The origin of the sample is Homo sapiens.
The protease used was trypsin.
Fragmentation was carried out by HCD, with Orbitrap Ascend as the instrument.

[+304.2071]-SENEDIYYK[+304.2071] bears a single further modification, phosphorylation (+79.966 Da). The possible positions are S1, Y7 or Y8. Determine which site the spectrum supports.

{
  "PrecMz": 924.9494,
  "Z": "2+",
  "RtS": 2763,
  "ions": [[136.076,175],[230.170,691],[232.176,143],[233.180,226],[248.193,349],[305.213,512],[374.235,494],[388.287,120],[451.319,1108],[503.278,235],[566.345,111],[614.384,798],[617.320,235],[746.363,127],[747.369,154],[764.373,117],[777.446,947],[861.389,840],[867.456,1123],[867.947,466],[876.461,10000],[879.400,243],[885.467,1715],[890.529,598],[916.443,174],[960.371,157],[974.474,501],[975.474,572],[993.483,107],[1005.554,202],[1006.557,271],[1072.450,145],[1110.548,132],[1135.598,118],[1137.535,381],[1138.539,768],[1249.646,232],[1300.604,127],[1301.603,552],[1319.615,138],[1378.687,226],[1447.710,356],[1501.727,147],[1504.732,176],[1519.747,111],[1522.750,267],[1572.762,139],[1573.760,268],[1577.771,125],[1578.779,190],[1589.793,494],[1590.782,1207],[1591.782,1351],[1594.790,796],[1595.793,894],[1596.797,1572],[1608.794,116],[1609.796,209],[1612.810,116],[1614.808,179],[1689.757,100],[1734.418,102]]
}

S1 is the modified position, so the peptide reads [+304.2071]-S[+79.9663]ENEDIYYK[+304.2071]. Putting the modification on S1 matches y3 at 777.446, y4 at 890.529 and y5 at 1005.554; putting it on Y7 does not. Modification at S1 explains y2 at 614.384, y3 at 777.446 and y4 at 890.529; modification at Y8 does not.

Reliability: 99%
What each peak is: y1 at 451.32, y3 at 777.45, b5-H3PO4 at 861.39, y2 at 614.38, y4 at 890.53, b6-H3PO4 M+1 at 975.47, intact tag at 305.21, b6-H3PO4 at 974.47, b7-H3PO4 at 1137.54, b3-H3PO4 at 617.32, y5^2+ at 503.28, y5 at 1005.55, Imm-Y at 136.08, p-NH3^2+ at 916.44, b6 at 1072.45, b4-H3PO4 at 746.36, b8-H3PO4 at 1300.60